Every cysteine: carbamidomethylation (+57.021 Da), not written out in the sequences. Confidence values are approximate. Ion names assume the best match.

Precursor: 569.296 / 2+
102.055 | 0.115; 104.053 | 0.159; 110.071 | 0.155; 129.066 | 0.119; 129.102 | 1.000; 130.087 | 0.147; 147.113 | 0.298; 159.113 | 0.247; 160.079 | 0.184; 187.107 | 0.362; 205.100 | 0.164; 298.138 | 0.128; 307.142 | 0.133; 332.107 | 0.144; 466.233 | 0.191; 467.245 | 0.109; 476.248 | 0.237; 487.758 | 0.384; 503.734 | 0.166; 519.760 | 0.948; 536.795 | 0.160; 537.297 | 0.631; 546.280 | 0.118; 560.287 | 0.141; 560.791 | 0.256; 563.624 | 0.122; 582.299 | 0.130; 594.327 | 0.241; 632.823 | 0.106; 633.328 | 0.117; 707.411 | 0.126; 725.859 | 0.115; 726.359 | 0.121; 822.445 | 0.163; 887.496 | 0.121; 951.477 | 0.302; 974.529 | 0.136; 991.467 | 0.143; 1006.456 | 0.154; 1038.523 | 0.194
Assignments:
ion	m/z
imm(E)	102.055
imm(M)	104.053
y1-H2O	129.102
y1-NH3	130.087
y1	147.113
a2	159.113
b2	187.107
b3-H2O	298.138
int SED	332.107
y4	466.233
y8-H2O++	467.245
y8++	476.248
y9-CH4SO++	487.758
y9++	519.760
prec-CH4SO++	537.297
prec-H2O++	560.287
y5	594.327
y6	707.411
y7	822.445
y8	951.477
b9	991.467
y9	1038.523
Putative peptide: VSEDIKTAM(+15.99)K, 99%
Elemental formula: C47H84N12O18S | Calculated mass: 1136.5747 Da | Intensity explained: 71% | Observed mass: 1136.577 Da

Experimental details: Peptides were produced with trypsin as the protease. Spectra were recorded on Orbitrap Exploris 480 using HCD fragmentation.